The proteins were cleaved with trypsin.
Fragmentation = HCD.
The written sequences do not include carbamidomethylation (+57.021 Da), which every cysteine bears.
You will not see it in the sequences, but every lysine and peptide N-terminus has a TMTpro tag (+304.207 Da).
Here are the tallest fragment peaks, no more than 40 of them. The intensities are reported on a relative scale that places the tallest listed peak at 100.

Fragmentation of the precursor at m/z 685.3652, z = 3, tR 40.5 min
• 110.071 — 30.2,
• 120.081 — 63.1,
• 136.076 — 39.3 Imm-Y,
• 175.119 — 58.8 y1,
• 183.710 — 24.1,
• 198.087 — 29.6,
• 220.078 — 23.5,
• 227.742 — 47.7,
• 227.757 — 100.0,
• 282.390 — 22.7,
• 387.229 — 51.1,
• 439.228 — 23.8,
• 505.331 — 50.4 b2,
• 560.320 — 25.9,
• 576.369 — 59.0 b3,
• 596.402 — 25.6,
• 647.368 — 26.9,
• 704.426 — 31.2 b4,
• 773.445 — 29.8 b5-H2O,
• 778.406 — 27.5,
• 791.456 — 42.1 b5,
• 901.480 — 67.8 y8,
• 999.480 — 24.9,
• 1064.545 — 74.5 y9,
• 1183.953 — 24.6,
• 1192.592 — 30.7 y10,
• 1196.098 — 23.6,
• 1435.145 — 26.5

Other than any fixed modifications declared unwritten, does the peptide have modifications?
No modification to report.

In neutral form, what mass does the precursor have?
Mass (neutral) 2053.074 Da, computed as (m/z − 1.00728) × 3.

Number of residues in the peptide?
The peptide has 16 residues.

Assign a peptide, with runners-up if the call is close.
- LSAQSAQYSQQLQAAR [90%]

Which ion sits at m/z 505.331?
m/z: 505.331 | Ion: b2 | Description: the first 2 residues (LS), charge 1+

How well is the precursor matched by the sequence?
Theoretical m/z 685.3698; mass error -6.8 ppm.